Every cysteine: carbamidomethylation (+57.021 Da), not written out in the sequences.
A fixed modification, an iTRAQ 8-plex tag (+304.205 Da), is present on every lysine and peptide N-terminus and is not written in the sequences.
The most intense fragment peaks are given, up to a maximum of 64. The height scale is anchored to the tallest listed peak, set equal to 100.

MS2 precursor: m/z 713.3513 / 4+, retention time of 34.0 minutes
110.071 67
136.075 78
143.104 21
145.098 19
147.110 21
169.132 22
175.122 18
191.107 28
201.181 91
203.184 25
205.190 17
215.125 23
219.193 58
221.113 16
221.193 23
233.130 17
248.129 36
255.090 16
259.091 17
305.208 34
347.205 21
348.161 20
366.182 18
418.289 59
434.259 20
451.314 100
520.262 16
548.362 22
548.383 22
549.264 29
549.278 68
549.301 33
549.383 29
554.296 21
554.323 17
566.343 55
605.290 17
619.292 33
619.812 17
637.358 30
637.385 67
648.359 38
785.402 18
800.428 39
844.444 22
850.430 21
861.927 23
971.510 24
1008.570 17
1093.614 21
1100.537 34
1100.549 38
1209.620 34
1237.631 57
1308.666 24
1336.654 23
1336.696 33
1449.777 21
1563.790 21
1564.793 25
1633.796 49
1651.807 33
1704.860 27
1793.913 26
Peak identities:
y1 +K	451.314
y2 +D	566.343
y3 +A	637.385
b1 +E	434.259
b2 +D	549.278
b3 +V	648.359
b4 +H	785.402
b6 +SV	971.510
b7 +E	1100.549
b8 +H	1237.631
b9 +V	1336.696
b10 +L	1449.777
b11 +D	1564.793
b12 +S	1651.807
b13^2+ +A	861.927
b14 +A	1793.913
y6-H2O^2+	520.262
b12-H2O	1633.796
b13-H2O	1704.860
a8	1209.620
imm(H)	110.071
imm(Y)	136.075
Putative IDs:
* EDVHSVEHVLDSAAQEYADK (prob. 99%)
Mods: only the fixed ones | Formula: C109[13C]14H192N32[15N]2O43 | Monoisotopic mass: 2849.4293 Da | Precursor mass error: -18.6 ppm | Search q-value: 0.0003 | Neutral mass: 2849.376 Da | Stretches of unproven order: S5-V6, Q15-Y17

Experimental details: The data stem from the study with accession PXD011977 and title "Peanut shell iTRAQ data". The sample material stems from Arachis hypogaea. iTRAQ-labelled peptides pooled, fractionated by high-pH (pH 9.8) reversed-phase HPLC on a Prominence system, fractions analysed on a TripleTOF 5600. Experimental condition: run type: fraction series; material: shell; extract: high-pH reversed-phase peptide fraction; itraq channels: mixed treatment conditions. Digestion: trypsin. Instrument | TripleTOF 5600.